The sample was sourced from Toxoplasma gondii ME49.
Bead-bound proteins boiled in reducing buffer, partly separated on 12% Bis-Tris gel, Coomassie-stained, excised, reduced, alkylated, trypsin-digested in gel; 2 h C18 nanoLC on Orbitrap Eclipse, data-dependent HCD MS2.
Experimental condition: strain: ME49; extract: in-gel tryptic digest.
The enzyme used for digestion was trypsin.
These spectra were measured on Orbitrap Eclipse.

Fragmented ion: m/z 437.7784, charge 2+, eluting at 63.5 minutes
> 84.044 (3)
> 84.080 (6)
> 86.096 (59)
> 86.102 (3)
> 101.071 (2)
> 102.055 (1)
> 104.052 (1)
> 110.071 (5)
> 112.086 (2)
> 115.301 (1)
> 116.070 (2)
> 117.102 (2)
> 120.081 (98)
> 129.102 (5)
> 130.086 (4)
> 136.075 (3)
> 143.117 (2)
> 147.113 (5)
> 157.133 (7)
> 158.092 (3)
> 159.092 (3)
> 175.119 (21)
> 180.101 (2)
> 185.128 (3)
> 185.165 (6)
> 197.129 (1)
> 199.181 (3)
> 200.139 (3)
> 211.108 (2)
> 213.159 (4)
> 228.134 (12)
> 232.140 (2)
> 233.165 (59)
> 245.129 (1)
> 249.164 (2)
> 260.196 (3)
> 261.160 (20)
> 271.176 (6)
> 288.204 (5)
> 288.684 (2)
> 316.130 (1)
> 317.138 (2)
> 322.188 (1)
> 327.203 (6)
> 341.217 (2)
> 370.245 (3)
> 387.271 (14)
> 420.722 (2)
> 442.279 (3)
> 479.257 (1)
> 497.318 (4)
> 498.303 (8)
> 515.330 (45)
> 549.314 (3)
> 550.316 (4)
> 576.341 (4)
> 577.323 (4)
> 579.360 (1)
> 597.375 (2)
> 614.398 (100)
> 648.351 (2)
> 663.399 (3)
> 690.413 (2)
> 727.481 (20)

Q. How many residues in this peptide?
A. 7 residues long.

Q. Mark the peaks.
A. y1 175.119; y2 288.204; y3 387.271; y4 515.330; y5 614.398; y6 727.481; b2 261.160; y1-17 158.092; y2-17 271.176; y3-17 370.245; y4-18 497.318; y4-17 498.303; y5-17 597.375; a2 233.165; LV-28 internal 185.165; VQ-28 internal 200.139; LV internal 213.159; VQ internal 228.134; VQV internal 327.203; LVQ internal 341.217; imm. Q-17 84.044; imm. L/I 86.096; imm. Q 101.071; imm. R-17 112.086; imm. F 120.081

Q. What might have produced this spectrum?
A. FLVQVIR [99%]